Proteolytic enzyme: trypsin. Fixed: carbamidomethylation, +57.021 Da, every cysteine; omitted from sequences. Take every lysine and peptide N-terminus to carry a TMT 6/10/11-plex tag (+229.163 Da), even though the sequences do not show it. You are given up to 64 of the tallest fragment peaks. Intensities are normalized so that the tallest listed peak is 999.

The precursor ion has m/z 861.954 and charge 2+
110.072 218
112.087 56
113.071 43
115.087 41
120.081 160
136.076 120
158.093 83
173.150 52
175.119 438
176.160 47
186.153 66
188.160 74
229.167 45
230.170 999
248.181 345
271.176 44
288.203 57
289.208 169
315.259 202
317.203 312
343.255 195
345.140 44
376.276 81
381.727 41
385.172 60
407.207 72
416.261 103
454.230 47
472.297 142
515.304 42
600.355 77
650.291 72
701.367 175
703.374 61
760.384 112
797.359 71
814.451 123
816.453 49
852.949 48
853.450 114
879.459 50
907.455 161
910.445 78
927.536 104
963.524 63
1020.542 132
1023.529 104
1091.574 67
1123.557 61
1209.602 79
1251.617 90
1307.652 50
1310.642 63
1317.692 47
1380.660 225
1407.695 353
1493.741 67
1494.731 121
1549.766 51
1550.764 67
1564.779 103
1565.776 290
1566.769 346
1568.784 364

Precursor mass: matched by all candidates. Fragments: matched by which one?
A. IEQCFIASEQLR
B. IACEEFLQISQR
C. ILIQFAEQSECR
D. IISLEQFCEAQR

The peptide is IEQCFIASEQLR (A). Matches (b and y ions) = 17 for A, 5 for B, 3 for C and 3 for D.

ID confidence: secure, 99%
Fragment assignments: {"230.17": "whole tag", "175.12": "y1", "1380.66": "y11", "315.26": "a1", "343.26": "b1", "907.46": "b5", "120.08": "immonium F", "472.30": "b2", "1020.54": "b6", "853.45": "parent-NH3++", "760.38": "b4", "416.26": "y3", "1251.62": "y10", "158.09": "y1-NH3", "600.36": "b3", "1091.57": "b7", "963.52": "y8", "1123.56": "y9", "703.37": "y6", "288.20": "y2", "112.09": "immonium R-NH3", "1307.65": "b9", "879.46": "a5", "816.45": "y7", "852.95": "parent-H2O++", "345.14": "internal SEQ", "271.18": "y2-NH3"}